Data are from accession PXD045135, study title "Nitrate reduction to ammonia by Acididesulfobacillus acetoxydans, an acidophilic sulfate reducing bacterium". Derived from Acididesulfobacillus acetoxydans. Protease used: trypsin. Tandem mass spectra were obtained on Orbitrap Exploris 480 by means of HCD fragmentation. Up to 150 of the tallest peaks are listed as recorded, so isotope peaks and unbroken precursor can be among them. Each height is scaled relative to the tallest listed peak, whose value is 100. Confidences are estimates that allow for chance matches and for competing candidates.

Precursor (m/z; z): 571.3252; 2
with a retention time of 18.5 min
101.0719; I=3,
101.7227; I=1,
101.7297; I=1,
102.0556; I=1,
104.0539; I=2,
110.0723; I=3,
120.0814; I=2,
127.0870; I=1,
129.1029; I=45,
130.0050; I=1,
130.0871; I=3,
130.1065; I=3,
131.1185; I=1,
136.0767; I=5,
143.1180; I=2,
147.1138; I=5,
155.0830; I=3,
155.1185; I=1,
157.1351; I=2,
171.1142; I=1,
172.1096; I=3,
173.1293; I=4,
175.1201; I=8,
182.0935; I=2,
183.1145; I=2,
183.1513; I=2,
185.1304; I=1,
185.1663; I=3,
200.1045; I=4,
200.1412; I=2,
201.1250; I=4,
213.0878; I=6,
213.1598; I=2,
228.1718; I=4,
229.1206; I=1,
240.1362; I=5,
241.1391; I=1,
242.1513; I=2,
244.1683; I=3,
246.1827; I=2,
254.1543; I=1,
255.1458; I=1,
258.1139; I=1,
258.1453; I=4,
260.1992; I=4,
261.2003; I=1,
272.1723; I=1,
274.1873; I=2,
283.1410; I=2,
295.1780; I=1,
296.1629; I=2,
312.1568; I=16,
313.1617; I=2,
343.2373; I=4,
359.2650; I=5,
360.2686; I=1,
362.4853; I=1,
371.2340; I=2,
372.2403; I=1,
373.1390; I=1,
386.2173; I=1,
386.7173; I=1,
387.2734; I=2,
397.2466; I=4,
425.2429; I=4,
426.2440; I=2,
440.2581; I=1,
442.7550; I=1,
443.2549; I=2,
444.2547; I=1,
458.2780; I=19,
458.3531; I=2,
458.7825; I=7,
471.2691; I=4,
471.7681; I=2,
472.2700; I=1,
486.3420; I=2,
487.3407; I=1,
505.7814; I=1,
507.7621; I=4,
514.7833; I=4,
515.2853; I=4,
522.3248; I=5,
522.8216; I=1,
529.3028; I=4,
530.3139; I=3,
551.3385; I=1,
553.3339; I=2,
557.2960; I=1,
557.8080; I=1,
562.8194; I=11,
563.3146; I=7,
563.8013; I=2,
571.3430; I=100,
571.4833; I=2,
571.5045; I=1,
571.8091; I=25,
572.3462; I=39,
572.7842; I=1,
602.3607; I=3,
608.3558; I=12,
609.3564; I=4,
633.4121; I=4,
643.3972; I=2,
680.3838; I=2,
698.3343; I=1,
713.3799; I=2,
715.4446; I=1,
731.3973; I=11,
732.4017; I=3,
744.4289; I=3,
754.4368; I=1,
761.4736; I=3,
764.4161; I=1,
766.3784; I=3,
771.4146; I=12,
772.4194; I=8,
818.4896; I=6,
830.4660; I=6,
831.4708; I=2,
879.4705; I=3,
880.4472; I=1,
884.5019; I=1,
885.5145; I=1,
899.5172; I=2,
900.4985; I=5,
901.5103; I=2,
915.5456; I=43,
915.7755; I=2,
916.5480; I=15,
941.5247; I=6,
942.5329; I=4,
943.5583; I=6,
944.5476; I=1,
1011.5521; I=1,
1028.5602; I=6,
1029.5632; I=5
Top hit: LSGLYGTFKR
Certainty: firm
Mods: none
Error: +5.9 ppm
Taxon: Acididesulfobacillus acetoxydans
Order taken from the database: T7-K9
Assigned peaks: 120.0814 immonium F; 136.0767 immonium Y; 173.1293 a2; 175.1201 y1; 183.1145 b2-H2O; 201.1250 b2; 240.1362 b3-H2O; 241.1391 b3-H2O iso1; 258.1453 b3; 296.1629 y5-NH3++; 343.2373 a4; 371.2340 b4; 386.2173 y6++; 386.7173 y6++ iso1; 442.7550 y7++; 471.2691 y8++; 471.7681 y8++ iso1; 472.2700 y8++ iso2; 505.7814 y9-H2O++; 514.7833 y9++; 515.2853 y9++ iso1; 551.3385 y4; 562.8194 precursor-NH3++; 608.3558 y5; 609.3564 y5 iso1; 771.4146 y6; 772.4194 y6 iso1; 884.5019 y7; 941.5247 y8; 942.5329 y8 iso1; 1011.5521 y9-NH3; 1028.5602 y9; 1029.5632 y9 iso1
Probable second peptide in the scan: VKPGQFVIVR/2 at m/z 571.86, with 228.1718 b2; 274.1873 y2; 387.2734 y3; 486.3420 y4; 633.4121 y5; 761.4736 y6; 818.4896 y7; 915.5456 y8